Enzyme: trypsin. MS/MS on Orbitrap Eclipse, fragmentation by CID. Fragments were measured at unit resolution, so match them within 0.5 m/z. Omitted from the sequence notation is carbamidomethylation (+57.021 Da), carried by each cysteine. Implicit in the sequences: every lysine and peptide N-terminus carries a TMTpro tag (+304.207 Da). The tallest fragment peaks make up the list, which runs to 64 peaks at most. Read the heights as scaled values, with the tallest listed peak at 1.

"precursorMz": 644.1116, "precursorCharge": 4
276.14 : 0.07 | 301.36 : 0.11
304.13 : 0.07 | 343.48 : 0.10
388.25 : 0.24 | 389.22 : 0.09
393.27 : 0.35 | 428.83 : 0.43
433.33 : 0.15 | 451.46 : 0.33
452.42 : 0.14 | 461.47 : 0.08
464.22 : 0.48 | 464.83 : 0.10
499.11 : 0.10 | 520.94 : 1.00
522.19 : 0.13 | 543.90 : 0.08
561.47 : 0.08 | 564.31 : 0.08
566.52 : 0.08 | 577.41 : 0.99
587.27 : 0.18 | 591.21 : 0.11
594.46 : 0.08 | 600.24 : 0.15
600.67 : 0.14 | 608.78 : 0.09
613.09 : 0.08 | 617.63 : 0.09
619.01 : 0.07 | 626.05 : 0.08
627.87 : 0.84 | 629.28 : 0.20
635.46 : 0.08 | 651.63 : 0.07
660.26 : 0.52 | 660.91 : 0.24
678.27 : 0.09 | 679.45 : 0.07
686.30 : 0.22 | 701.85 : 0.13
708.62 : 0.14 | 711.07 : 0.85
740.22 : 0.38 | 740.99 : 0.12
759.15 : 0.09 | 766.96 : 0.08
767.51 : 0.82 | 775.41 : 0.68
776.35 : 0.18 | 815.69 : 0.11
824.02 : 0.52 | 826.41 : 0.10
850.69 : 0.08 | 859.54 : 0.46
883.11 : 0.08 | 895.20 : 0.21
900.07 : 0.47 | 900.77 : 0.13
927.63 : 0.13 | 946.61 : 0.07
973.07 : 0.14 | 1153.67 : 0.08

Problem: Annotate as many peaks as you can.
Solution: [(276.14, "y(2)"), (591.21, "y(5)"), (678.27, "y(6)"), (775.41, "y(7)"), (388.25, "y(7)^2+"), (660.26, "y(11)^2+"), (711.07, "y(12)^2+"), (767.51, "y(13)^2+"), (824.02, "y(14)^2+"), (859.54, "y(15)^2+"), (895.20, "y(16)^2+"), (973.07, "y(18)^2+"), (433.33, "b(1)"), (629.28, "b(3)"), (686.30, "b(4)"), (927.63, "b(7)"), (1153.67, "b(9)"), (627.87, "b(10)^2+"), (826.41, "b(13)^2+"), (900.07, "b(14)^2+"), (619.01, "b(10)-H2O^2+"), (776.35, "y(7) M+1")]

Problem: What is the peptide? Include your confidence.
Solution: QPVGVAAIITPWNFPSAMITR
Assignment confidence: near certain, 99%

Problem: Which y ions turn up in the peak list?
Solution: y2, y5, y6, y7, y11, y12, y13, y14, y15, y16 and y18.

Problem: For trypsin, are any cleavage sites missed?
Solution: Zero.